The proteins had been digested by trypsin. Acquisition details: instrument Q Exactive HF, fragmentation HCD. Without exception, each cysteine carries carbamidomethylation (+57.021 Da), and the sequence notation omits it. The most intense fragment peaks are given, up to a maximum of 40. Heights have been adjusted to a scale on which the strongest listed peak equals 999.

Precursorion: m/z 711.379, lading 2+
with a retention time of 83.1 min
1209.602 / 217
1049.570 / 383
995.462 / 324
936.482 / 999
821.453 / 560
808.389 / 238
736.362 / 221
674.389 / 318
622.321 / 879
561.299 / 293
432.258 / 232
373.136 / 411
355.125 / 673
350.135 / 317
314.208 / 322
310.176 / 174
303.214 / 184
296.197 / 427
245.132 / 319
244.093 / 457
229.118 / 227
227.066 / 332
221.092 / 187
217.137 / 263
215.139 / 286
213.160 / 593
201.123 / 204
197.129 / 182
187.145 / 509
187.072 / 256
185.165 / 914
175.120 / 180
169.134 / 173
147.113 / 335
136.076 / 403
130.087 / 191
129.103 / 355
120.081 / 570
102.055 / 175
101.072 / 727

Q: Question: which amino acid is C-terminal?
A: Lysine (K)

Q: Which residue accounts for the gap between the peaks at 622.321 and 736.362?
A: It works out to 114.041, which fits asparagine (N) (residue mass 114.043).

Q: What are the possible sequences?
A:
  IVTIMQNPSQYK, 99%

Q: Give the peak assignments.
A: Imm-Q at 101.072; y1-H2O at 129.103; y1-NH3 at 130.087; Imm-Y at 136.076; y1 at 147.113; a2 at 185.165; b2 at 213.160; b3-H2O at 296.197; y2 at 310.176; b3 at 314.208; y5 at 622.321; y6 at 736.362; y8 at 995.462; y10 at 1209.602
Probably mixed in: EDQIDFLEERK/2 at m/z 711.35, with y2 at 303.214; b3 at 373.136; y3 at 432.258; y4 at 561.299; y5 at 674.389; y6 at 821.453; y7 at 936.482; y8 at 1049.570